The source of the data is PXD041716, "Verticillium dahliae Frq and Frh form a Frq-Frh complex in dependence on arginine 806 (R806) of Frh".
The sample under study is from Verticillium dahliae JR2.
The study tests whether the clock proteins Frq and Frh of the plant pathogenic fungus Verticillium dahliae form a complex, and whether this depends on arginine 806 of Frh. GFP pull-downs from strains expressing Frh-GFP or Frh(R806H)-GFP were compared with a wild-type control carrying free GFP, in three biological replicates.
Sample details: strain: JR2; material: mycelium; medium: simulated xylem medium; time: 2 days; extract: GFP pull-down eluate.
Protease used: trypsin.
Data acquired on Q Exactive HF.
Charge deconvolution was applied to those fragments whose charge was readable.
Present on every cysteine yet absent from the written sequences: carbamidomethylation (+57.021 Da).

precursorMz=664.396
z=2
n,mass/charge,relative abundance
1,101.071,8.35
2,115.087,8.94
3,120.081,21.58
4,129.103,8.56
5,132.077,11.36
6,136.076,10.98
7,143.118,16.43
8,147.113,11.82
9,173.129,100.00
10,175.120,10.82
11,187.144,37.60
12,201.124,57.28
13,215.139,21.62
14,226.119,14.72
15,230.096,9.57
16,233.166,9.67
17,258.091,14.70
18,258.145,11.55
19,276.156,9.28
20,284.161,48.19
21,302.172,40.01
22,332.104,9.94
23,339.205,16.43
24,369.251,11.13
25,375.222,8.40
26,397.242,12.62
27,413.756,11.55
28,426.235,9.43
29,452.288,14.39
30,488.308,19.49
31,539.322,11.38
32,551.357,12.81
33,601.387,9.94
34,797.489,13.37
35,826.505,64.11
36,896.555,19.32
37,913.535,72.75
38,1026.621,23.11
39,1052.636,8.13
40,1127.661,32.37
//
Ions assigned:
173.129 a2
913.535 y8
826.505 y7
201.124 b2
284.161 b3-18
302.172 b3
187.144 internal-LT-28
1127.661 y10
1026.621 y9
215.139 internal-LT
488.308 y4
339.205 internal-PQI
226.119 internal-PQ
452.288 internal-PQIL
551.357 internal-PQILV
397.242 b4-18
147.113 y1
258.145 y2-18
413.756 y7^2
601.387 y5
426.235 internal-LSPQ
276.156 y2
129.103 y1-18
375.222 y3
101.071 imm(Q)
1052.636 b10
Call: SLTLSPQILVEK (0.99)
Modifications: none
Calculated mass: 1326.7759 Da
Bond coverage: 9 of 11
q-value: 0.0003
Precursor neutral mass: 1326.777 Da
Stretches of unproven order: S1-L2, P6-Q7